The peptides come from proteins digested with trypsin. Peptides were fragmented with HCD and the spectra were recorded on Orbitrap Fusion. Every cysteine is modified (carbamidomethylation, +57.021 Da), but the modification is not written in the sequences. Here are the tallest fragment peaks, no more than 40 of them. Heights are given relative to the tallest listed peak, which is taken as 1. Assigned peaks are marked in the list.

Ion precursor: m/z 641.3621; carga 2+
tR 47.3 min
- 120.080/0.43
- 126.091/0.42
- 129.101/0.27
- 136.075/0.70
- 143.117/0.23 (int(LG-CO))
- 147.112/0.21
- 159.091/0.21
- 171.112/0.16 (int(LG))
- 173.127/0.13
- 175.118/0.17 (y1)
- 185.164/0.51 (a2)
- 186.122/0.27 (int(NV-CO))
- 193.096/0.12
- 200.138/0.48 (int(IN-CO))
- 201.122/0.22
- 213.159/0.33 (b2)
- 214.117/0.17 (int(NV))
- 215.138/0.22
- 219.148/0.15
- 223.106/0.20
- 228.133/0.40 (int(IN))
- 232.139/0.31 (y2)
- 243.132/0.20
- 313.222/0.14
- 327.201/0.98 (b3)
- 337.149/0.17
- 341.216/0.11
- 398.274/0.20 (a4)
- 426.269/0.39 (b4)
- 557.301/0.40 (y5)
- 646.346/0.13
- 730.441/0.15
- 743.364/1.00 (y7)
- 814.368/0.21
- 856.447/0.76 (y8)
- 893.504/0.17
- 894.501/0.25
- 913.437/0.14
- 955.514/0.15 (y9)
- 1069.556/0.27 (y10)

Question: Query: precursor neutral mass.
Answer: Multiplying (m/z − 1.00728) by 2 gives a neutral mass of 1280.710 Da.

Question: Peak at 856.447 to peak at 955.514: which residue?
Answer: It works out to 99.067, which fits valine (V) (residue mass 99.068).

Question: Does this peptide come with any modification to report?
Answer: The answer is no.

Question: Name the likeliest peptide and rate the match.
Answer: VINVLGEPIDGR
Certainty: 99%
Other contenders: nothing close

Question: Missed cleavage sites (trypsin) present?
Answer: Missed cleavages: none.

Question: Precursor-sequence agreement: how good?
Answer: m/z (calc) = 641.3617; error = +0.6 ppm.